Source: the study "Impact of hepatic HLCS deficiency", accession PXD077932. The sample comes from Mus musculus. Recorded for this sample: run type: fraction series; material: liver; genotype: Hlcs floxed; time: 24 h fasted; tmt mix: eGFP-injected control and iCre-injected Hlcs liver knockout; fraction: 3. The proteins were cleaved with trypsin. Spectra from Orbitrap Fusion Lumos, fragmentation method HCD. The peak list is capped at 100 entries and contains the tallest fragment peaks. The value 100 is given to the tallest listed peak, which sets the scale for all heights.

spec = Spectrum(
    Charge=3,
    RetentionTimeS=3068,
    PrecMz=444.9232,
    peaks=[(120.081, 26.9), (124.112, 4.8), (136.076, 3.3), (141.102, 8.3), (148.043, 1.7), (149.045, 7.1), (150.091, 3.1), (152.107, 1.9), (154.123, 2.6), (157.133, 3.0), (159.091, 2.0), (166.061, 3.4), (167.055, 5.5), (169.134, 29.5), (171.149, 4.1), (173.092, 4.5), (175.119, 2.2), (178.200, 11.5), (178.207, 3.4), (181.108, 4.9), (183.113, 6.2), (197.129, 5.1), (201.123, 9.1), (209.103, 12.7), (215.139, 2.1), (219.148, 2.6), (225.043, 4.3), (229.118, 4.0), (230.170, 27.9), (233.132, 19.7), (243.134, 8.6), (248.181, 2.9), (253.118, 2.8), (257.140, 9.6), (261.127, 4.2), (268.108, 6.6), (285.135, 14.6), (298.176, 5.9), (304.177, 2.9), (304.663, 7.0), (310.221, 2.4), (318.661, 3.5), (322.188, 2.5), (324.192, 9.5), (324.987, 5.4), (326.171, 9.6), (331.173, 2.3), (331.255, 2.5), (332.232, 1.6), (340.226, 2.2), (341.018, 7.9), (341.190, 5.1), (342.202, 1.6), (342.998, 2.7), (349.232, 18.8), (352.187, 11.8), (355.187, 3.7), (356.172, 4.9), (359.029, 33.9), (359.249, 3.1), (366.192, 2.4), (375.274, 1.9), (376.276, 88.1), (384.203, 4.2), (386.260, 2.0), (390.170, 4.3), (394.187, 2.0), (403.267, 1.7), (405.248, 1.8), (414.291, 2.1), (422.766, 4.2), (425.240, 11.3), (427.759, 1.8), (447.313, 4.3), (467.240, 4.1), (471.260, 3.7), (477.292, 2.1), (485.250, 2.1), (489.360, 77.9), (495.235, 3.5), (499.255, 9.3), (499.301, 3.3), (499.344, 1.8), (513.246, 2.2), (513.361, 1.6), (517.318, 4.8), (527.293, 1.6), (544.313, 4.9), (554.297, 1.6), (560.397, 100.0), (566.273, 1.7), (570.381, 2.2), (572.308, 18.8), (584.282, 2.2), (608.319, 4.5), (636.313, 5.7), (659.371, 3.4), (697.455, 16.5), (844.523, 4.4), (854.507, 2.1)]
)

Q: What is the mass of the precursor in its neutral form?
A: It is 1331.748 Da, since (m/z − 1.00728) × 3 gives that value.

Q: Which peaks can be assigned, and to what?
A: immonium F 120.081, internal-HA-CO 181.108, b2-CH4SO 197.129, internal-EV-CO 201.123, internal-HA 209.103, internal-LE-CO 215.139, internal-EV 229.118, intact tag 230.170, a2 233.132, internal-LE 243.134, internal-FH-CO 257.140, b2 261.127, internal-FH 285.135, internal-HAI 322.188, internal-LEV-H2O 324.192, b3-CH4SO 326.171, internal-LEV 342.202, y4(2+) 349.232, internal-FHA 356.172, y1-NH3 359.249, y1 376.276, internal-VFH 384.203, b3 390.170, y5(2+) 422.766, b4-CH4SO 425.240, y2 489.360, internal-EVFH 513.246, y3 560.397, b5-CH4SO 572.308, b5 636.313, y4 697.455, y5 844.523

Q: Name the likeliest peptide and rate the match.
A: {"M[+15.9949]LEVFHAIK[+229.1629]": "confident"}

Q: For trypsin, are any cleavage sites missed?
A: No missed sites.

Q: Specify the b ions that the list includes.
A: b2, b3 and b5.